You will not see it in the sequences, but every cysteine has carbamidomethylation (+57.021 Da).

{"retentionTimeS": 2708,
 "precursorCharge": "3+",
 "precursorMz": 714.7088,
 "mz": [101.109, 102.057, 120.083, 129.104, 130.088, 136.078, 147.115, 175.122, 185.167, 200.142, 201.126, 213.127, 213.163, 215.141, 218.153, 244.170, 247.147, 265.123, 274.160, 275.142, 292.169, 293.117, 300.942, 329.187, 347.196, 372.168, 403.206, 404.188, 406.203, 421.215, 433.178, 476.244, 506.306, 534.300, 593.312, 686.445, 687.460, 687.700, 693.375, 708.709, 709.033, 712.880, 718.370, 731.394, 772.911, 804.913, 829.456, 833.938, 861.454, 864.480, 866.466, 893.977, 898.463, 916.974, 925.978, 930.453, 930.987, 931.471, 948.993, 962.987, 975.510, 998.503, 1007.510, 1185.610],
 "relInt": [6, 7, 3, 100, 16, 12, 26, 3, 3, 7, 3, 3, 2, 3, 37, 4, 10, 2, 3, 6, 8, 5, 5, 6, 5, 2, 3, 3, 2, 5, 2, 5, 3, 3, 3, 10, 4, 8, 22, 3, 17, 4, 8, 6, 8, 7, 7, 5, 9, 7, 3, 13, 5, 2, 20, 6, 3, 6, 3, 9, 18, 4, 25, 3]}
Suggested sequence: KYEIM[+15.9949]YIVRPDIEEEAK
Confidence: 99%
Runners-up: n/a
Mods: oxidation on M5
Calculated mass: 2141.0715 Da
Cleavages seen: 12 of 16
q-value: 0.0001
Protein: Small ribosomal subunit protein bS6 (rpsF, A0A1D2L7S2)
Protein positions: 3-19
Protein's organism: Brochothrix thermosphacta
Precursor neutral mass: 2141.105 Da
Stretches of unproven order: Y6-I7, V8-R9, P10-D11, I12-E13
Fragment annotation: 101.109 -> a1; 102.057 -> immonium E; 129.104 -> y1-H2O; 130.088 -> y1-NH3; 136.078 -> immonium Y; 147.115 -> y1; 185.167 -> internal IV-CO; 200.142 -> y2-H2O; 201.126 -> y2-NH3; 213.163 -> internal IV; 218.153 -> y2; 265.123 -> internal YE-CO; 274.160 -> b2-H2O; 275.142 -> b2-NH3; 292.169 -> b2; 293.117 -> internal YE; 329.187 -> y3-H2O; 347.196 -> y3; 403.206 -> b3-H2O; 404.188 -> b3-NH3; 406.203 -> internal YEI; 421.215 -> b3; 476.244 -> y4; 506.306 -> a4; 534.300 -> b4; 593.312 -> y10^2+; 693.375 -> prec-CH4SO^3+; 708.709 -> prec-H2O^3+; 709.033 -> prec-NH3^3+; 712.880 -> b11^2+; 718.370 -> y6; 731.394 -> y12^2+; 772.911 -> y13-CH4SO^2+; 804.913 -> y13^2+; 829.456 -> y14-CH4SO^2+; 833.938 -> b13^2+; 861.454 -> y14^2+; 893.977 -> y15-CH4SO^2+; 898.463 -> b14^2+; 916.974 -> y15-H2O^2+; 925.978 -> y15^2+; 930.453 -> y8; 962.987 -> b15^2+; 975.510 -> y16-CH4SO^2+; 998.503 -> b16^2+; 1007.510 -> y16^2+

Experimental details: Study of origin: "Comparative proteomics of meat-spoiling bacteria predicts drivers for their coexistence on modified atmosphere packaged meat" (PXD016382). Proteins were proteolysed with trypsin. Spectra were recorded on Q Exactive HF-X using HCD fragmentation.